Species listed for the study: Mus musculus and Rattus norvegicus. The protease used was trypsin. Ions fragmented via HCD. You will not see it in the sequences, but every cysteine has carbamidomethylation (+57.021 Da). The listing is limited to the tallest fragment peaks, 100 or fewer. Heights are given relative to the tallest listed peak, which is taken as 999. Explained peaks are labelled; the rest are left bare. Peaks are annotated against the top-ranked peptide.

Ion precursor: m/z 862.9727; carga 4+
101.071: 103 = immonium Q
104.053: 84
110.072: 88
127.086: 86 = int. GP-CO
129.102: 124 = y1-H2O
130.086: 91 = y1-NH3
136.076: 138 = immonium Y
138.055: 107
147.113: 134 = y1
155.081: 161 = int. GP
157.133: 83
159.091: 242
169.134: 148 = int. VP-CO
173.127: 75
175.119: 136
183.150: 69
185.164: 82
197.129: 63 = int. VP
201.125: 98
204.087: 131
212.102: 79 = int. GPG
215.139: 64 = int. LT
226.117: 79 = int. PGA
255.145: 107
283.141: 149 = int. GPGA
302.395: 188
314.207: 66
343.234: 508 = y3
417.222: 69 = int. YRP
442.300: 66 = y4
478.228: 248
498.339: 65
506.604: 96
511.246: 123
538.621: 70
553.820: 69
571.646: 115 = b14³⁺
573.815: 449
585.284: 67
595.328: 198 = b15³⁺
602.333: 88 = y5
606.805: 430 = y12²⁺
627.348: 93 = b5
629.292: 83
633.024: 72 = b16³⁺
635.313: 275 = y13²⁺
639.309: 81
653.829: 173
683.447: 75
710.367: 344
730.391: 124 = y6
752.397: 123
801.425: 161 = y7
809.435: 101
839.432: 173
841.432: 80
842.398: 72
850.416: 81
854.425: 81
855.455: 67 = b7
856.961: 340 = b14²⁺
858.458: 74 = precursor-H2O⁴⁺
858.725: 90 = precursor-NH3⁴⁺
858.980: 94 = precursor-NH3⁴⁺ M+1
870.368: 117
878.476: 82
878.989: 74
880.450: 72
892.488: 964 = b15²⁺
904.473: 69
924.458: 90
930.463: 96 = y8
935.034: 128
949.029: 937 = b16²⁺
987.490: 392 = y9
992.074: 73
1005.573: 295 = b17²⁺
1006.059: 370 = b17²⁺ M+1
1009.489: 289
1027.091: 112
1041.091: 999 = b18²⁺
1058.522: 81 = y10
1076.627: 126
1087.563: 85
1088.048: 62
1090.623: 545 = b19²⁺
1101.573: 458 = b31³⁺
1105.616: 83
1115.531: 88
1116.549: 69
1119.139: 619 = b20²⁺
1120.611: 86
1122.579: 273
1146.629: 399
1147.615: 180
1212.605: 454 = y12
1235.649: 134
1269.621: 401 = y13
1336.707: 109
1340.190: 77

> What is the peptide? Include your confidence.
LLREDVEYRPLTLNALLAVGPGAGEAQCVPVK [very high, 99%]
Likely also present: MAWTLIEQLQGGSYK (2+), giving 511.246: y5 | 639.309: y6 | 752.397: y7 | 880.450: y8 | 1009.489: y9 | 1122.579: y10 | 1235.649: y11 | 1336.707: y12